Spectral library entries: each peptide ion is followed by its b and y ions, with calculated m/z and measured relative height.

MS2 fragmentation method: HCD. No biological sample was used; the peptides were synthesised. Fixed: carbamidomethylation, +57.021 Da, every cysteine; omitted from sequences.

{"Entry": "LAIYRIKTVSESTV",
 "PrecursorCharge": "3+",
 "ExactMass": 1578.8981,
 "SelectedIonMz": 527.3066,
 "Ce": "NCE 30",
 "peakList": [[118.086, 100, "y1"], [185.128, 72, "b2"], [219.134, 51, "y2"], [298.213, 14, "b3"], [306.166, 3, "y3"], [429.782, 1, "b7^2"], [461.276, 3, "b4"], [480.305, 4, "b8^2"], [482.271, 7, "y9^2"], [529.840, 5, "b9^2"], [573.356, 5, "b10^2"], [617.377, 19, "b5"], [637.877, 17, "b11^2"], [641.854, 6, "y11^2"], [681.393, 28, "b12^2"], [698.396, 25, "y12^2"], [730.461, 18, "b6"], [731.917, 13, "b13^2"], [733.914, 16, "y13^2"], [858.556, 10, "b7"], [959.604, 5, "b8"], [1058.672, 4, "b9"], [1145.704, 1, "b10"]]}

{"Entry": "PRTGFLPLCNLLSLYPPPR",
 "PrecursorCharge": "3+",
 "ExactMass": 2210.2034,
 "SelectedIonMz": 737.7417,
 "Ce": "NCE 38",
 "peakList": [[175.119, 35, "y1"], [369.224, 26, "y3"], [385.221, 10, "b7^2"], [466.277, 100, "y4"], [559.299, 12, "b5"], [578.800, 15, "b10^2"], [629.341, 43, "y5"], [635.342, 14, "b11^2"], [672.383, 48, "b6"], [742.425, 14, "y6"], [829.457, 57, "y7"], [882.520, 22, "b8"], [942.541, 38, "y8"], [1156.593, 14, "b10"]]}

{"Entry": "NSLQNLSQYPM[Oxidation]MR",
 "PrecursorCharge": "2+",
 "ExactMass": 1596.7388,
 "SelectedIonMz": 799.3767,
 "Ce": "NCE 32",
 "peakList": [[175.119, 35, "y1"], [202.082, 45, "b2"], [315.166, 51, "b3"], [443.225, 16, "b4"], [550.248, 100, "y4"], [670.352, 13, "b6"], [713.311, 58, "y5"], [841.370, 42, "y6"], [928.402, 84, "y7"], [1041.486, 35, "y8"], [1155.529, 48, "y9"], [1283.587, 27, "y10"]]}

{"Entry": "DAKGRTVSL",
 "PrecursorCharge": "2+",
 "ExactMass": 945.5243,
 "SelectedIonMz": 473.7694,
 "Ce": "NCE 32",
 "peakList": [[132.102, 13, "y1"], [187.071, 7, "b2"], [219.134, 24, "y2"], [264.648, 1, "b5^2"], [315.172, 4, "b6^2"], [318.202, 1, "y3"], [364.706, 9, "b7^2"], [380.737, 49, "y7^2"], [408.222, 9, "b8^2"], [416.256, 43, "y8^2"], [528.289, 2, "b5"], [575.351, 3, "y5"], [632.373, 100, "y6"], [728.405, 11, "b7"], [760.468, 34, "y7"], [815.437, 4, "b8"], [831.505, 2, "y8"]]}

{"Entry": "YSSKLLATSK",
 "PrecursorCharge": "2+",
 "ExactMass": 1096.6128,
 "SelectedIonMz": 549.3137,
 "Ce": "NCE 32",
 "peakList": [[147.113, 33, "y1"], [234.145, 45, "y2"], [251.103, 35, "b2"], [335.193, 29, "y3"], [338.135, 1, "b3"], [380.750, 13, "y7^2"], [406.230, 40, "y4"], [424.266, 49, "y8^2"], [432.745, 2, "b8^2"], [466.230, 6, "b4"], [467.782, 100, "y9^2"], [519.314, 54, "y5"], [579.314, 17, "b5"], [632.398, 88, "y6"], [692.398, 12, "b6"], [760.493, 30, "y7"], [763.435, 13, "b7"], [847.525, 77, "y8"], [864.483, 9, "b8"], [934.557, 46, "y9"], [951.515, 4, "b9"]]}

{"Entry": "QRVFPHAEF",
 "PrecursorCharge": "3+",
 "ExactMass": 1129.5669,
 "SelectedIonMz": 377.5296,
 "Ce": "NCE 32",
 "peakList": [[166.086, 60, "y1"], [266.156, 12, "b4^2"], [285.167, 30, "b2"], [314.682, 27, "b5^2"], [383.211, 64, "b6^2"], [384.235, 32, "b3"], [418.730, 12, "b7^2"], [483.251, 8, "b8^2"], [531.304, 100, "b4"], [628.357, 23, "b5"]]}

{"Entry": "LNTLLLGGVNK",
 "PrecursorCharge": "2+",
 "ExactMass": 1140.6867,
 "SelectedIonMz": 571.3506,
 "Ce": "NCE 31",
 "peakList": [[147.113, 47, "y1"], [228.134, 67, "b2"], [261.156, 28, "y2"], [329.182, 55, "b3"], [417.246, 12, "y4"], [442.266, 22, "b4"], [474.267, 73, "y5"], [555.350, 8, "b5"], [587.351, 84, "y6"], [700.435, 100, "y7"], [813.519, 34, "y8"], [914.567, 61, "y9"], [1028.610, 18, "y10"]]}

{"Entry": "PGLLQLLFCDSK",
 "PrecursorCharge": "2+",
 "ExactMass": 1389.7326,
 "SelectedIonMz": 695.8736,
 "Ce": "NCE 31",
 "peakList": [[147.113, 8, "y1"], [155.081, 52, "b2"], [234.145, 46, "y2"], [268.166, 100, "b3"], [349.172, 11, "y3"], [381.250, 36, "b4"], [505.752, 2, "y8^2"], [509.202, 34, "y4"], [509.308, 29, "b5"], [622.392, 26, "b6"], [656.271, 57, "y5"], [735.476, 17, "b7"], [769.355, 54, "y6"], [882.439, 60, "y7"], [1010.498, 57, "y8"], [1123.582, 42, "y9"], [1157.602, 17, "b10"], [1236.666, 9, "y10"], [1293.687, 20, "y11"]]}